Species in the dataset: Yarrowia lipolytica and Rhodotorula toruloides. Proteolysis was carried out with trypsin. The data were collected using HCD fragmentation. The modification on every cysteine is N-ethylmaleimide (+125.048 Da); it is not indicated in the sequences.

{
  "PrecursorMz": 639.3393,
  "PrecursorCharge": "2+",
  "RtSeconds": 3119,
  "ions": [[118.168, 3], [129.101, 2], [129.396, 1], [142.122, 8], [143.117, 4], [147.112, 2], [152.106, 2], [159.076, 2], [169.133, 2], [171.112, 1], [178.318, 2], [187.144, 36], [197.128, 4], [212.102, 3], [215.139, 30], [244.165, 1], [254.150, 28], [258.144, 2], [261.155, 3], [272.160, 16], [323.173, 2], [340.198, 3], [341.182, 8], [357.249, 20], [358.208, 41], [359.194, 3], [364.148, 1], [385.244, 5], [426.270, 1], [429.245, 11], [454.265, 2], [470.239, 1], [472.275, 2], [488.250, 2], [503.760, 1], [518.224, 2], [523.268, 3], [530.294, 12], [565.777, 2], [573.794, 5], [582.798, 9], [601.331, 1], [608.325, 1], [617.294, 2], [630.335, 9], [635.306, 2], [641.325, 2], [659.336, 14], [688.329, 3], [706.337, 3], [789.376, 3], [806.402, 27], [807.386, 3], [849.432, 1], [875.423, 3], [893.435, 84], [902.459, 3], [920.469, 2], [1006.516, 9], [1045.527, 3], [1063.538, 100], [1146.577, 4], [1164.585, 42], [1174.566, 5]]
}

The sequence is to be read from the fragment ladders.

Precursor at m/z 639.3393 and 2+, hence neutral mass 1276.664 Da.

Starting from water plus a proton (19.018), the y series reads from the C-terminus:
y1 147.112: +128.094 = K
y2 261.155: +114.043 = N
y3 358.208: +97.053 = P
y4 429.245: +71.037 = A
y5 530.294: +101.049 = T
y6 659.336: +129.042 = E
y7 806.402: +147.066 = F
y8 893.435: +87.033 = S
y9 1006.516: +113.081 = L/I
y10 1063.538: +57.022 = G
y11 1164.585: +101.047 = T
Intact peptide (MH+) less the final y ion: 113.09 = L/I

b series, read from the N-terminus, starting from a proton (1.007):
b2 215.139: +214.132 = perhaps L/I + T (order unknown)
b3 272.160: +57.021 = G
b4 385.244: +113.084 = L/I
b5 472.275: +87.031 = S
b 849.432: +377.157 = residues left unassigned
b 920.469: +71.037 = A
Spacing between the final b ion and MH+ minus water: 339.19 = residues left unassigned

Result: ITGLSFETAPNK, 1276.666 Da (calculated). The masses do not tell L from I, so that choice is not read from the ladders.

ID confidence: 99%
Interpreted peaks:
y_1 +K	147.112
y_2 +N	261.155
y_3 +P	358.208
y_4 +A	429.245
y_5 +T	530.294
y_6 +E	659.336
y_7 +F	806.402
y_8 +S	893.435
y_9 +L	1006.516
y_9^2	503.760
y_10 +G	1063.538
y_11 +T	1164.585
y_11^2	582.798
b_2 +IT	215.139
b_3 +G	272.160
b_4 +L	385.244
b_5 +S	472.275
b_8 +FET	849.432
b_9 +A	920.469
y_1-H2O	129.101
y_3-H2O	340.198
y_3-NH3	341.182
y_6-H2O	641.325
y_7-NH3	789.376
y_8-H2O	875.423
y_10-H2O	1045.527
y_10-H2O^2	523.268
y_11-H2O	1146.577
y_11-H2O^2	573.794
b_2-H2O	197.128
b_3-H2O	254.150
b_5-H2O	454.265
b_6-H2O	601.331
b_9-H2O	902.459
a_2	187.144
a_3	244.165
a_4	357.249
precursor-H2O^2	630.335
int GL-CO	143.117
int TG	159.076
int GL	171.112
int PN	212.102
int GLS	258.144
int TGLS	359.194
int SFE	364.148